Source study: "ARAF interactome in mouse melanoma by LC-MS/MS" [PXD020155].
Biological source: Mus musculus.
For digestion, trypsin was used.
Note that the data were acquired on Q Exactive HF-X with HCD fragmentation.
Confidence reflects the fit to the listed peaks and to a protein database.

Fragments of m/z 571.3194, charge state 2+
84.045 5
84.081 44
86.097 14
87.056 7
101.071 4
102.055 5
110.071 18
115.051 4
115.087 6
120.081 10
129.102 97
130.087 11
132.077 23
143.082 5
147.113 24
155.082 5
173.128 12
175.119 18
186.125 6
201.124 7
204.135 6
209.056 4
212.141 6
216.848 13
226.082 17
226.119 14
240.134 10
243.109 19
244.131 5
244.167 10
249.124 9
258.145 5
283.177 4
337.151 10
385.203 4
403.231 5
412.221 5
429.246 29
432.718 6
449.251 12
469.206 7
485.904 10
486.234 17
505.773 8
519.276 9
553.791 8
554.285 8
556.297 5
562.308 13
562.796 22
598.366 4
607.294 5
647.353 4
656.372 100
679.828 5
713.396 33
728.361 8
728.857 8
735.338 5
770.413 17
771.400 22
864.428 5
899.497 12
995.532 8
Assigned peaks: 147.11 = y1 +K | 429.25 = y4 +GPQ | 201.12 = b2 +LS | 598.37 = b6 | 713.40 = b7 +D | 770.41 = b8 +G | 995.53 = b10 +PQ | 129.10 = y1-H2O | 130.09 = y1-NH3 | 258.15 = y2-NH3 | 412.22 = y4-NH3 | 505.77 = y10-H2O++ | 173.13 = a2 | 562.31 = precursor-H2O++ | 562.80 = precursor-NH3++ | 84.05 = Q-NH3 immonium | 84.08 = K-NH3 immonium | 86.10 = L/I immonium | 101.07 = Q immonium
Matches:
* LSVRAADGPQK - firm, 99%
Mods: none | Precursor mass error: -0.8 ppm | Share of listed intensity explained: 42% | Bonds covered: 5 of 10 | From protein: Ribosomal RNA small subunit methyltransferase NEP1 (Emg1, O35130) | Residues: 144-154
Probable co-eluting peptide: NQKDPGVLDR, 2+, precursor 571.30. Ions: 175.12 = y1 | 243.11 = b2 | 403.23 = y3 | 486.23 = b4 | 656.37 = y6 | 771.40 = y7 | 899.50 = y8